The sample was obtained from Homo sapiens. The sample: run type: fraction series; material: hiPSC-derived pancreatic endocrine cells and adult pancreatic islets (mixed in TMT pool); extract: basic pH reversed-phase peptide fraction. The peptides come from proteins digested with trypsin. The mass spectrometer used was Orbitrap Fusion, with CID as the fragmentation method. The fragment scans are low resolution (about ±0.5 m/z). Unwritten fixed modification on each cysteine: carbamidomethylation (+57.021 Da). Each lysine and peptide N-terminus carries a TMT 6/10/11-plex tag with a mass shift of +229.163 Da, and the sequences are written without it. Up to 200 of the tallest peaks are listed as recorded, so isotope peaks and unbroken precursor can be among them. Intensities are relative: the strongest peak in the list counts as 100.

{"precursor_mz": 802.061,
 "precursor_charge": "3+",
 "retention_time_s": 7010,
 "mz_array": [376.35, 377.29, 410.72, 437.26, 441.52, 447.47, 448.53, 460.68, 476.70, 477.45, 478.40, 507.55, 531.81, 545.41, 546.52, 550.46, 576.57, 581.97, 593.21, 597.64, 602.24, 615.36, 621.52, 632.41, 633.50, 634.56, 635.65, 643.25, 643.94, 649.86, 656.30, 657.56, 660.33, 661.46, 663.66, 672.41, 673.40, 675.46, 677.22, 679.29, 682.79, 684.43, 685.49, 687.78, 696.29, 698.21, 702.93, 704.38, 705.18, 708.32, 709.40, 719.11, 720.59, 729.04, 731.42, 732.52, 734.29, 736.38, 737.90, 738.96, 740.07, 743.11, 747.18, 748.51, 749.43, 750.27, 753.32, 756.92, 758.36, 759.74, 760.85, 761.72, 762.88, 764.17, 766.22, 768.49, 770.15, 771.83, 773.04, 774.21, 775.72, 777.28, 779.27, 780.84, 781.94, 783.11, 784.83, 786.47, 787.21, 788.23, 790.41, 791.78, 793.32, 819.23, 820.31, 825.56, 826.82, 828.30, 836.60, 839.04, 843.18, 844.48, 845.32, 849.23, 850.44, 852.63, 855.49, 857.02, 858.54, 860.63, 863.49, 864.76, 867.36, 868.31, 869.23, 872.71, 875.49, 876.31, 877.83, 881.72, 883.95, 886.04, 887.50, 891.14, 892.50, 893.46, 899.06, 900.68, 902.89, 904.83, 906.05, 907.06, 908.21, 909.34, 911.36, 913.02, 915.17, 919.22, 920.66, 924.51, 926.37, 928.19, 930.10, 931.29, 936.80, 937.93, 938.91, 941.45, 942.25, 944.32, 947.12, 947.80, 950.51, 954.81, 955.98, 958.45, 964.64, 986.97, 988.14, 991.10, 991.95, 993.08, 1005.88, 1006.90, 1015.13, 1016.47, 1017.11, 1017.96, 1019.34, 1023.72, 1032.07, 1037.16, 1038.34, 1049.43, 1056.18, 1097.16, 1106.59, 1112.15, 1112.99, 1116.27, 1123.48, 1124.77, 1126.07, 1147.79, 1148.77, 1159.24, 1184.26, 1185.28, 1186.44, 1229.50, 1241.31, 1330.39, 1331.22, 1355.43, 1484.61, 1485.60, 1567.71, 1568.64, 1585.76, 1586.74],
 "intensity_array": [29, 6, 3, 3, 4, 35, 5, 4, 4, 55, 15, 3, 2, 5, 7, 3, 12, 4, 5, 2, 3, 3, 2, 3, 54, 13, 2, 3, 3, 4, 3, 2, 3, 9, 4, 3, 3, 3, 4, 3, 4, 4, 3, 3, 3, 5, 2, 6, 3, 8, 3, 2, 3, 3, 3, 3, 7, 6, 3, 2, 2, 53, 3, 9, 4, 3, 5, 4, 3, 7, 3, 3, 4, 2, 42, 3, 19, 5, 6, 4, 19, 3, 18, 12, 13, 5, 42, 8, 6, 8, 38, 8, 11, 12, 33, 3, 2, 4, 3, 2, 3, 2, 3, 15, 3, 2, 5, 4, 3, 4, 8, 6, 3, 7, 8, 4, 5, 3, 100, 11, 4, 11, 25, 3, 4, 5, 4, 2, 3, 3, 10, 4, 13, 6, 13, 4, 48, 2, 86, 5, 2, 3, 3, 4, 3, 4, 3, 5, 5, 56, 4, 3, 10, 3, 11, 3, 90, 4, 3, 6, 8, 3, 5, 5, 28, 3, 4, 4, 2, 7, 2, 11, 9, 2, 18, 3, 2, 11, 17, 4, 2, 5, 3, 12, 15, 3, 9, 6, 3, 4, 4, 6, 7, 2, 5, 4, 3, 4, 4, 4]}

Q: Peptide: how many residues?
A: 17 amino acid residues.

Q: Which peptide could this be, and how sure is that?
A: DEAYAEEFGNETWGVTK, probability 99%

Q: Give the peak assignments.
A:
376.35: y1
377.29: y1 iso1
477.45: y2
478.40: y2 iso1
545.41: b3
576.57: y3
633.50: y4
634.56: y4 iso1
708.32: b4
709.40: b4 iso1
743.11: b11++
793.32: b12++
849.23: y13++
906.05: b14-H2O++
915.17: b14++
920.66: y6
964.64: b15++
1015.13: b16++
1484.61: b11
1485.60: b11 iso1
1585.76: b12
1586.74: b12 iso1